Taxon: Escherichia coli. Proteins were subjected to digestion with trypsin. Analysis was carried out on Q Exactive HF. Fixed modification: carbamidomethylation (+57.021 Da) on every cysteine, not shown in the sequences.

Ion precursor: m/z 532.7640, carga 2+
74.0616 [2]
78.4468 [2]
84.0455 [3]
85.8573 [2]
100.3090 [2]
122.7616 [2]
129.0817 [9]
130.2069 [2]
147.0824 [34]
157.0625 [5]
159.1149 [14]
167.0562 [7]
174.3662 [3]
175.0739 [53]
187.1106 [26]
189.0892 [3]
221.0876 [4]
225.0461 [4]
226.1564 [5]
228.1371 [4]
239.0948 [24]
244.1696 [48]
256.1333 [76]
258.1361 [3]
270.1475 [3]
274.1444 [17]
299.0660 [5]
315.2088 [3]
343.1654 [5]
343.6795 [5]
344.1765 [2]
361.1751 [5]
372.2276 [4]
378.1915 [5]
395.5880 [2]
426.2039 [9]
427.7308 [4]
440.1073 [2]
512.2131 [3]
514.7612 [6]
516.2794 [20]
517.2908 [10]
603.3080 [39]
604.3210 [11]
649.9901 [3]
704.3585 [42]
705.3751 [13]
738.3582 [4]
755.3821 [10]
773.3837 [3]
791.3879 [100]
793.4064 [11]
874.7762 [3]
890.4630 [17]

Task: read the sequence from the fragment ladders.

The neutral mass of the precursor (m/z 532.7640, 2+) is 1063.513 Da.

y series (read from the C-terminus; start 19.018, water plus a proton):
y2 244.1696: +225.1518 = a gap that could be K + P
y3 315.2088: +71.0392 = A
y4 372.2276: +57.0188 = G
y6 516.2794: +144.0518 = a gap that could be G + S
y7 603.3080: +87.0286 = S
y8 704.3585: +101.0505 = T
y9 791.3879: +87.0294 = S
y10 890.4630: +99.0751 = V
From the final y ion to the full peptide (MH+): 174.06 = a gap consistent with S + S

Reading from the N-terminal end, the b series starts at a proton (1.007):
b2 175.0739: +174.0666 = a gap consistent with S + S
b3 274.1444: +99.0705 = V
b4 361.1751: +87.0307 = S

That gives [gap 174.0666]VSTS[gap 144.0518]GA[gap 225.1518]; these steps do not settle the rest.

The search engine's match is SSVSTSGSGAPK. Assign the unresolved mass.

SS accounts for the 174.0666 gap (calc. 174.064).
GS accounts for the 144.0518 gap (calc. 144.053).
PK accounts for the 225.1518 gap (calc. 225.148).
Calculated mass 1063.515 Da; observed 1063.513 Da.

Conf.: 0.99
Ions assigned: y9 (791.3879) | b3-H2O (256.1333) | b2 (175.0739) | y2 (244.1696) | y8 (704.3585) | y7 (603.3080) | SV internal (187.1106) | y6 (516.2794) | y10 (890.4630) | b3 (274.1444) | SV-CO internal (159.1149) | y8-H2O(2+) (343.6795) | b4-H2O (343.1654) | b4 (361.1751) | b2-H2O (157.0625) | y2-H2O (226.1564) | y4 (372.2276) | y9-H2O (773.3837) | y3 (315.2088) | ST internal (189.0892) | y8-NH3(2+) (344.1765) | imm T (74.0616)